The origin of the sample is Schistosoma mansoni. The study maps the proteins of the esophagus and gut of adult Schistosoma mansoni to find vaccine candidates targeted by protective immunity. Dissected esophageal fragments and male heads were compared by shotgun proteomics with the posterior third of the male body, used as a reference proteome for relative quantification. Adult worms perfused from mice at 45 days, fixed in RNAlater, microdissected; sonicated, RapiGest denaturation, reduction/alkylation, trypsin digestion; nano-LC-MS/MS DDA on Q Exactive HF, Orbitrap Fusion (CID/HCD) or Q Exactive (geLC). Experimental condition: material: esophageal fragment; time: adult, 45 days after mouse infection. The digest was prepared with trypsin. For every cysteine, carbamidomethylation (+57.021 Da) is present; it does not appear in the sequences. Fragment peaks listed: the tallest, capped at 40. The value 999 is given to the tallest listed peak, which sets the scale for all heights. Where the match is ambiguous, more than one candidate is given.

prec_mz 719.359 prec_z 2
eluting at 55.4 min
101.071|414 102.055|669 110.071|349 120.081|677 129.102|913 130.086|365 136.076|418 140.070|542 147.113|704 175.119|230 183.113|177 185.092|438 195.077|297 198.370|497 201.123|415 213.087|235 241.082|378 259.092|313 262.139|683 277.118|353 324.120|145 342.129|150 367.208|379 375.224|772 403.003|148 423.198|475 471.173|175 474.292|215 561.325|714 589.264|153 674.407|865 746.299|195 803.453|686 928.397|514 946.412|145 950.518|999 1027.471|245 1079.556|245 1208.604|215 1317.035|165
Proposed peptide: QTEEFELSVLDK
Posterior probability: 0.99
Mods: none | Bond coverage: 10 of 11 | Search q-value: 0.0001 | Source protein: Putative 4.1 G protein (A0A3Q0KDW0) | Order taken from the database: Q1-T2
Peak assignments: y8 at 950.518 | y1-H2O at 129.102 | y6 at 674.407 | y3 at 375.224 | y5 at 561.325 | y1 at 147.113 | y7 at 803.453 | y2 at 262.139 | immonium F at 120.081 | immonium E at 102.055 | internal LS at 201.123 | a1 at 101.071 | internal EE-H2O at 241.082 | y1-NH3 at 130.086 | internal EF at 277.118 | internal EE at 259.092 | y9 at 1079.556 | b2-NH3 at 213.087 | y10 at 1208.604 | y4 at 474.292 | b6-H2O at 746.299 | internal LS-H2O at 183.113 | b4-NH3 at 471.173 | b3-NH3 at 342.129 | b8-H2O at 946.412